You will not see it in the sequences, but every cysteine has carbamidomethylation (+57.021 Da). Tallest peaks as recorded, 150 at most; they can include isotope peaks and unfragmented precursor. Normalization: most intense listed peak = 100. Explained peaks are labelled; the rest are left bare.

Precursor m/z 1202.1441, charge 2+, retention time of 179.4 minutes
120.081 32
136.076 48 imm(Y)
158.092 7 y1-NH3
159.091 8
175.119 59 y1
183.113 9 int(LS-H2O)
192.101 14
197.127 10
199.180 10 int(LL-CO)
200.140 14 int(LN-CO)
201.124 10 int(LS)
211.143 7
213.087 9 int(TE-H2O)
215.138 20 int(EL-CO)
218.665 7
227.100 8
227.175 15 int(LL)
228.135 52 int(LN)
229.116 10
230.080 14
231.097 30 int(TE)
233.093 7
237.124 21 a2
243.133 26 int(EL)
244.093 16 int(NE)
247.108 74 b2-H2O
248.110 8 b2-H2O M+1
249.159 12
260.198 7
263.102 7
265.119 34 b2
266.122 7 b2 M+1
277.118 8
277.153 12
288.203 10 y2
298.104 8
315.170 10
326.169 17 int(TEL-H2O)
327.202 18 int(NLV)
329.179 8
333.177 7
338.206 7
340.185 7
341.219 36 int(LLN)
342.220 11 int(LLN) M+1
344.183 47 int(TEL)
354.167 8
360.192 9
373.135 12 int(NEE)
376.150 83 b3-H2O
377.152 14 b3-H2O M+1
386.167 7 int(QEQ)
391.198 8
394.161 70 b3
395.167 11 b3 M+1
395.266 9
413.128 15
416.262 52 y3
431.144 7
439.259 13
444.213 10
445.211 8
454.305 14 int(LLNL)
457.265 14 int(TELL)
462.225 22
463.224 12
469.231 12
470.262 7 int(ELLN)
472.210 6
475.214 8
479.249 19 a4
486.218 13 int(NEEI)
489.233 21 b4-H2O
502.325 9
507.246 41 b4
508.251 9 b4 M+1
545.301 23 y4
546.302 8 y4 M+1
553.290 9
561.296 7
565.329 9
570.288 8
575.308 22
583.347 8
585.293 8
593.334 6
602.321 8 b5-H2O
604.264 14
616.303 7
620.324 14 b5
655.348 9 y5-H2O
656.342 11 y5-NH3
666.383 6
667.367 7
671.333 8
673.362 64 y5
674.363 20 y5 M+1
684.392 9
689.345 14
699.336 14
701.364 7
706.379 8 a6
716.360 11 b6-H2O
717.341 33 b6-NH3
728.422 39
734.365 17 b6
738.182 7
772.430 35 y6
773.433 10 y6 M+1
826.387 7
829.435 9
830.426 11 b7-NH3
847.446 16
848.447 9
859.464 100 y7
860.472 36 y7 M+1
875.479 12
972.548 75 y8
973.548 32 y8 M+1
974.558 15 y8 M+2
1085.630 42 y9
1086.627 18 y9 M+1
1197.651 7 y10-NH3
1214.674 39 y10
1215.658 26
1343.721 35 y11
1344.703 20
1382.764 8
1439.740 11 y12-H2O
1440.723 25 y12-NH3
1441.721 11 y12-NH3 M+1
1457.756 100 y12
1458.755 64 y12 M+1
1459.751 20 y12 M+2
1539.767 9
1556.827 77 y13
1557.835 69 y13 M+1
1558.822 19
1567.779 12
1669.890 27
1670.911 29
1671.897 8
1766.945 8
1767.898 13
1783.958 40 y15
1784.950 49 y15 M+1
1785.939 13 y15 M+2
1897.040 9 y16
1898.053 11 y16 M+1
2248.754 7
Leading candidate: YTELLNLVNEEILSVQEQLR
Match confidence: 0.99
Modified residues: none | Elemental formula: C106H175N27O36 | Mass error: +1.8 ppm | Explained intensity: 73% | From protein: Cell division protein FtsA (ftsA, B4F107) | Residues: 301-320 | Order not fixed by the main ion series: Y1-T2

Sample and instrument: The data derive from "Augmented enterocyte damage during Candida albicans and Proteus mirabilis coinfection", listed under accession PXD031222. Species listed for the study: Candida albicans and Proteus mirabilis HI4320. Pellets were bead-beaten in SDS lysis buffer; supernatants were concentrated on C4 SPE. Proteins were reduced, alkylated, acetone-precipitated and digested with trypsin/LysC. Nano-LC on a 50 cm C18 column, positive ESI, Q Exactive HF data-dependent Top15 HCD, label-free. The sample: strain: HI4320; medium: KBM cell culture medium; treatment: none (unconditioned medium); time: 5 h. Digestion: trypsin. Source instrument: Q Exactive HF.